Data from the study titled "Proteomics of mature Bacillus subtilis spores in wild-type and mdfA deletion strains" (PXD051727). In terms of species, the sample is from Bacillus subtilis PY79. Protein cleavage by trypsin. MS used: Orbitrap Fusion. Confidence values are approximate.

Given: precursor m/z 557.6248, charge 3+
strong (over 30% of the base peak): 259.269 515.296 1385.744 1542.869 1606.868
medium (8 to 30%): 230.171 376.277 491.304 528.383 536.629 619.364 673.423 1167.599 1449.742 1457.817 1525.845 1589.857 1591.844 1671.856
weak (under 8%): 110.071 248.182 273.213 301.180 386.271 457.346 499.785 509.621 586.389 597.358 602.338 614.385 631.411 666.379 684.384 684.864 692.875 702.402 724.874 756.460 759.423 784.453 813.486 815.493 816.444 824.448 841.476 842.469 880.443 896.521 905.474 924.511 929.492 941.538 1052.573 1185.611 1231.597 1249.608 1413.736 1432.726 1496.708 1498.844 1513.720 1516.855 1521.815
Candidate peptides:
1. [TMT6plex]-RVESM[Oxidation]GM[Oxidation]QDK[TMT6plex] (confidence 0.90)
Mods: a TMT 6/10/11-plex tag on the N-terminus, oxidation on M5, oxidation on M7 and a TMT 6/10/11-plex tag on K10
Elemental formula: C62[13C]8H121N17[15N]2O23S2
Share of listed intensity explained: 19%
Bonds covered: 6 of 9
Interpreted peaks: 376.28: y(1); 491.30: y(2); 619.36: y(3); 386.27: b(1); 614.39: b(3); 905.47: b(6); 602.34: y(3)-17; 301.18: y(3)-18^2; 702.40: y(4)-64; 759.42: y(5)-64; 597.36: b(3)-17; 684.38: b(4)-17; 784.45: b(5)-64; 841.48: b(6)-64; 1231.60: b(9)-64; 457.35: a(2); 586.39: a(3); 230.17: tag ion